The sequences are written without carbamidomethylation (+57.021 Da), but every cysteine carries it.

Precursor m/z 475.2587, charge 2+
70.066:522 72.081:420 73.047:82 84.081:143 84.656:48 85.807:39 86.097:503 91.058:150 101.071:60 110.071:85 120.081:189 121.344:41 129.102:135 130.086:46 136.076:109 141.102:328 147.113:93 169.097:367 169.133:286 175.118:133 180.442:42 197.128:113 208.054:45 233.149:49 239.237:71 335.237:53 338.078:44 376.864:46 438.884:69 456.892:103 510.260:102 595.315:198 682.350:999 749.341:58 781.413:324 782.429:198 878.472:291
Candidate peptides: {"APVSGYISR": "99%"}
Modified residues: none
Formula: C42H68N12O13
Precursor error: -0.0 ppm
Matched intensity: 70%
Bonds covered: 5 of 8
Stretches of unproven order: G5-S8
Labelled peaks: 70.066 (immonium P); 72.081 (immonium V); 86.097 (immonium L/I); 136.076 (immonium Y); 141.102 (a2); 169.097 (b2); 169.133 (int(PV-CO)); 175.118 (y1); 197.128 (int(PV)); 595.315 (y5); 682.350 (y6); 781.413 (y7); 878.472 (y8)

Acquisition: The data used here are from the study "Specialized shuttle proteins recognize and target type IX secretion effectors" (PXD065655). organism=Flavobacterium johnsoniae. Conditions of this sample: strain: CJ1827 (streptomycin-resistant derivative of ATCC 17061); material: cell lysate; medium: Casitone Yeast Extract (CYE); extract: anti-GFP co-immunoprecipitation after DSSO cross-linking. Proteolytic enzyme: trypsin. Data were collected on Q Exactive Plus. These are deconvoluted peaks, so an ion of higher charge, the precursor included, can appear at its 1+ m/z.